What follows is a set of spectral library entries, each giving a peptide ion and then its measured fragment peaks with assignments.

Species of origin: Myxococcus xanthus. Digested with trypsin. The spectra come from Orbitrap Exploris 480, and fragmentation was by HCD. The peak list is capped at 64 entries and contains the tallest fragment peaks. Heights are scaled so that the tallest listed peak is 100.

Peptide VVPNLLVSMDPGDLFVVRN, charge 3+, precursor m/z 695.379
270.109	34	internal DPG
304.163	48	?
322.309	17	?
325.188	63	internal PNL
334.104	22	internal SMD
383.195	17	internal PGDL
385.134	18	internal DPGD
388.229	48	y3
427.175	16	?
438.270	43	internal PNLL
487.300	58	y4
508.779	51	y9^2
513.255	18	?
537.338	41	internal PNLLV
566.292	16	y10^2
624.364	18	?
634.367	100	y5
635.378	18	?
636.405	23	b6
671.883	25	?
697.371	16	?
701.319	26	?
707.363	17	?
710.842	43	?
711.832	48	?
712.357	26	?
717.383	18	?
735.471	20	b7
746.358	44	?
746.861	46	?
747.347	31	?
750.368	24	?
750.863	36	?
753.459	21	?
777.945	27	?
802.890	18	?
803.401	34	?
805.412	21	?
806.414	26	?
806.889	27	?
814.391	19	?
814.888	38	?
815.923	44	?
831.454	20	?
838.426	26	?
842.430	22	?
843.947	19	?
844.447	24	?
862.475	22	y7
869.426	24	?
871.440	33	?
899.988	24	?
901.450	18	?
919.495	30	y8
992.539	34	?
1016.560	75	y9
1105.627	27	?
1132.590	23	?
1139.536	25	?
Assignment confidence: almost certain